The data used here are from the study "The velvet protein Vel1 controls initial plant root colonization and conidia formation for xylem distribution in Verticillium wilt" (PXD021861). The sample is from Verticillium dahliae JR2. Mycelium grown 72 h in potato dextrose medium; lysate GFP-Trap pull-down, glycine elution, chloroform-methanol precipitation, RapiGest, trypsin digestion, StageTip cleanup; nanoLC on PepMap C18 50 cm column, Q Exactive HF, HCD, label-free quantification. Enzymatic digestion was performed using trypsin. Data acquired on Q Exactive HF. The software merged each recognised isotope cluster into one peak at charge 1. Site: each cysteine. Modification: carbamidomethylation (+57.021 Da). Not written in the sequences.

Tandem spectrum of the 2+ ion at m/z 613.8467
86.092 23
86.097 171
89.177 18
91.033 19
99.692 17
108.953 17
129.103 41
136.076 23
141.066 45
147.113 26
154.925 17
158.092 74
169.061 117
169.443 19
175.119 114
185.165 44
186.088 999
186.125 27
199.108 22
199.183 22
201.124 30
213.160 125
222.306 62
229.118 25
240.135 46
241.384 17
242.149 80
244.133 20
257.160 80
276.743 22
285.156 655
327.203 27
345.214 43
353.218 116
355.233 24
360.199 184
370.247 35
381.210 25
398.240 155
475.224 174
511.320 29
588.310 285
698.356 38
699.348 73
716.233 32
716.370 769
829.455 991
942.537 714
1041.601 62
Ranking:
#1 ANVLLQIDNAR, 70%
#2 ANVILQIDNAR, 30%
Ions assigned for the leading candidate:
86.097  imm(L/I)
158.092  a2
169.061  b2-NH3
175.119  y1
185.165  internal VL-CO
186.088  b2
201.124  internal ID-CO
213.160  internal VL
229.118  internal ID
242.149  internal LQ
257.160  a3
285.156  b3
327.203  internal NVL
355.233  internal LLQ
360.199  y3
370.247  a4
381.210  b4-NH3
398.240  b4
475.224  y4
511.320  b5
588.310  y5
698.356  y6-H2O
699.348  y6-NH3
716.370  y6
829.455  y7
942.537  y8
1041.601  y9